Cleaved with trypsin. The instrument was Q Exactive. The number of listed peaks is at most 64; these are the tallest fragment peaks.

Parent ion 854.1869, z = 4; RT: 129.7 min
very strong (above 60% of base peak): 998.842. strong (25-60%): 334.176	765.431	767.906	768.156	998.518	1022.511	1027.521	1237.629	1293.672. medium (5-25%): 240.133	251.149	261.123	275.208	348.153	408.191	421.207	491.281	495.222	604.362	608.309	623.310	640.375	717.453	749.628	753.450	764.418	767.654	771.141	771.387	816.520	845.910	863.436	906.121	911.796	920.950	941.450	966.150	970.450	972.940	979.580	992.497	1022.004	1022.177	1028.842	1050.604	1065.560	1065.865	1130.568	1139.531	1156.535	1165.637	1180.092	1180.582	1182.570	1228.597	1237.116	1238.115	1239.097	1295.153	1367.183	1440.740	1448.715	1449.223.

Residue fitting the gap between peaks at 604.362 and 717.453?
The two peaks differ by 113.091; this matches leucine or isoleucine (L/I), residue mass 113.084.

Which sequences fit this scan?
1. GYISPYFINTSKGQKC(+57.02)EFQDAYVLLSEKK	very strong

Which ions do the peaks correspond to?
275.208 y2, 334.176 b3, 348.153 int(SPY), 408.191 int(PYF), 421.207 b4, 491.281 y4, 495.222 int(SPYF), 604.362 y5, 717.453 y6, 816.520 y7, 911.796 y23+++, 920.950 y15-NH3++, 966.150 y24+++, 979.580 y8, 998.518 y25+++, 1022.004 y17++, 1027.521 y26+++, 1050.604 y9, 1139.531 b10-NH3, 1165.637 y10, 1180.092 y20++, 1182.570 b20++, 1228.597 y21-NH3++, 1237.116 y21++, 1237.629 y21++ isotope, 1293.672 y22++, 1367.183 y23++, 1448.715 y24++, 1449.223 y24++ isotope

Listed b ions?
b3, b4 and b20.

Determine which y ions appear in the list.
y2, y4, y5, y6, y7, y8, y9, y10, y17, y20, y21, y22, y23, y24, y25 and y26.

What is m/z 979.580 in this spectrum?
For m/z 979.580, the assignment is y8: the last 8 residues (YVLLSEKK), charge 1+.